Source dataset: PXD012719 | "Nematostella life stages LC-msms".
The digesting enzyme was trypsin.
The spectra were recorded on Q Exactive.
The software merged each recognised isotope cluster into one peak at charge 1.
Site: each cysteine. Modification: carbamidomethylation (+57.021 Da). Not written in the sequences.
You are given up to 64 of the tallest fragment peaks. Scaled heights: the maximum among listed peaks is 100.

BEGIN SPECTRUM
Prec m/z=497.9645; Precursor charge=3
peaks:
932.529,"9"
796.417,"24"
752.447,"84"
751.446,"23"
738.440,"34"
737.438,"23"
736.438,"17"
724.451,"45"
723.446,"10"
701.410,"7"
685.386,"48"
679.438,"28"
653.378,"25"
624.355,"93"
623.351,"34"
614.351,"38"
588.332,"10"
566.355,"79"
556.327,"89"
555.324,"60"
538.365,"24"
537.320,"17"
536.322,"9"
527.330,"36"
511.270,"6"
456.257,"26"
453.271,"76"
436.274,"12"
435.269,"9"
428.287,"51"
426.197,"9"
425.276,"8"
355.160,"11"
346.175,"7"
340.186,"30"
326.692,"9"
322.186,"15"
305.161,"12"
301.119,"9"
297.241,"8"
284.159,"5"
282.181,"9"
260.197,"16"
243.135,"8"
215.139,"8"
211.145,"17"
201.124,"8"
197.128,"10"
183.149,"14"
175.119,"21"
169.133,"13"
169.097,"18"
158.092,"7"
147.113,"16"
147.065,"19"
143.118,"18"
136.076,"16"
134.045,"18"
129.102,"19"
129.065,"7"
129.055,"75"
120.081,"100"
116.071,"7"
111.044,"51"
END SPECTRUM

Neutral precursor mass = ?
1490.872 Da, calculated as (m/z − 1.00728) × 3.

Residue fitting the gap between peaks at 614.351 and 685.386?
Gap: 71.035 | Match: alanine (A) | Residue mass: 71.037

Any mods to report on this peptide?
No modifications to list.

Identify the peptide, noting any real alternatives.
  LPIEILQADAPAIK: 99%

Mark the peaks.
129.102,y1-H2O
147.113,y1
183.149,a2
211.145,b2
260.197,y2
282.181,internal-PAI
340.186,internal-PIE
355.160,internal-ADAP
425.276,a4
428.287,y4
453.271,b4
566.355,b5
614.351,y6
679.438,b6
685.386,y7
796.417,y8-NH3

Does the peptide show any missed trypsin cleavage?
None.

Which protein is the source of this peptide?
ubiquitinyl hydrolase 1 (NEMVEDRAFT_v1g90769, A7RRA0), residues 234 to 247.

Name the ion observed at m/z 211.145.
Peak at m/z 211.145, assigned b2: the first 2 residues (LP), charge 1+.

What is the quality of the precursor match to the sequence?
From the calculated m/z, 497.9642, an error of +0.6 ppm follows.